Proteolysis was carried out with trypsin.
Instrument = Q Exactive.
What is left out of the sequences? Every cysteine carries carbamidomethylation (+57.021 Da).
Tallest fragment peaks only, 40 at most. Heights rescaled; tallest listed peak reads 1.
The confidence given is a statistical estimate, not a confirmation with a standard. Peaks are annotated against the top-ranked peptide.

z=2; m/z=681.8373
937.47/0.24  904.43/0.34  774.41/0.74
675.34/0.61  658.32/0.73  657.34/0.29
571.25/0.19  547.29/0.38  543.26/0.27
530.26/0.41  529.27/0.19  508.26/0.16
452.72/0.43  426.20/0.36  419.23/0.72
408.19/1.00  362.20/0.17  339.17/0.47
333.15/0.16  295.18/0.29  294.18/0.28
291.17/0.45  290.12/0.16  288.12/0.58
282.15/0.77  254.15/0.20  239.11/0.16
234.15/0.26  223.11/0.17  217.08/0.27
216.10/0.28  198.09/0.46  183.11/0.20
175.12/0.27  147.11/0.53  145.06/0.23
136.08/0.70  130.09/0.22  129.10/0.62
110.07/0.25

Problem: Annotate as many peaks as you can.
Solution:
147.11  y1 +K
234.15  y2 +S
291.17  y3 +G
362.20  y4 +A
419.23  y5 +G
547.29  y6 +Q
675.34  y7 +Q
774.41  y8 +V
937.47  y9 +Y
282.15  b3 +(-17.03)-QVA
339.17  b4 +G
426.20  b5 +S
129.10  y1-H2O
130.09  y1-NH3
529.27  y6-H2O
530.26  y6-NH3
657.34  y7-H2O
658.32  y7-NH3
408.19  b5-H2O
571.25  b6-H2O
183.11  a2
254.15  a3
145.06  internal GS
198.09  internal AGS-H2O
216.10  internal AGS
136.08  imm Y

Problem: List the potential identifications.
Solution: {"(-17.03)-QVAGSYVQQGAGSK": 0.99}

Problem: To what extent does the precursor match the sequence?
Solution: Theoretical m/z 681.8360; mass error +1.8 ppm.

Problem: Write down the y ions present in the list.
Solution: y1, y2, y3, y4, y5, y6, y7, y8 and y9.